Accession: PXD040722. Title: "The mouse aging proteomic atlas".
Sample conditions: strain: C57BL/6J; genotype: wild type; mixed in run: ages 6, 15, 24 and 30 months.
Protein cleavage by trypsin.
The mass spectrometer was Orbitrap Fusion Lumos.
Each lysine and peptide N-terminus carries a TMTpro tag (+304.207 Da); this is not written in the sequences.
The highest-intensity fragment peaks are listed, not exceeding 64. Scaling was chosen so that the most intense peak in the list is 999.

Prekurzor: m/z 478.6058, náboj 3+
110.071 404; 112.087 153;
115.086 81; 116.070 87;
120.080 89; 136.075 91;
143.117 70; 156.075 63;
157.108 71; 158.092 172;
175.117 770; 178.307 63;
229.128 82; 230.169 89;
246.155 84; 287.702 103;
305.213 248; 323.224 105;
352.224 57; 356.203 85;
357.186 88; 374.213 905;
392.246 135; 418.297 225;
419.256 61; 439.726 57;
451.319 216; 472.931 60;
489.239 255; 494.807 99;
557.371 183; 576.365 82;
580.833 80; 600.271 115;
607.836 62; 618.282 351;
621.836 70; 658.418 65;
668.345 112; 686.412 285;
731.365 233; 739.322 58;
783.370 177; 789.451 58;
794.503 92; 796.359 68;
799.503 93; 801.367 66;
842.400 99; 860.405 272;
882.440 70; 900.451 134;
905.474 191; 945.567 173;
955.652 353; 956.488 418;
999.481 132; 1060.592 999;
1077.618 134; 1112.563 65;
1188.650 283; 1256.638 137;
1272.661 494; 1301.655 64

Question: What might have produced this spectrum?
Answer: LRELEDQAR - almost certain, 99%

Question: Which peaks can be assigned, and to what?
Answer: 112.09 -> imm. R-NH3; 157.11 -> y(1)-H2O; 158.09 -> y(1)-NH3; 175.12 -> y(1); 229.13 -> y(2)-NH3; 246.16 -> y(2); 287.70 -> b(2)++; 305.21 -> whole tag; 352.22 -> b(3)++; 356.20 -> y(3)-H2O; 357.19 -> y(3)-NH3; 374.21 -> y(3); 418.30 -> b(1); 472.93 -> p-NH3+++; 489.24 -> y(4); 557.37 -> b(2)-NH3; 600.27 -> y(5)-H2O; 618.28 -> y(5); 621.84 -> b(8)-NH3++; 686.41 -> b(3)-NH3; 731.37 -> y(6); 799.50 -> b(4)-NH3; 842.40 -> y(7)-H2O; 860.41 -> y(7); 945.57 -> b(5); 999.48 -> y(8)-NH3; 1060.59 -> b(6); 1188.65 -> b(7)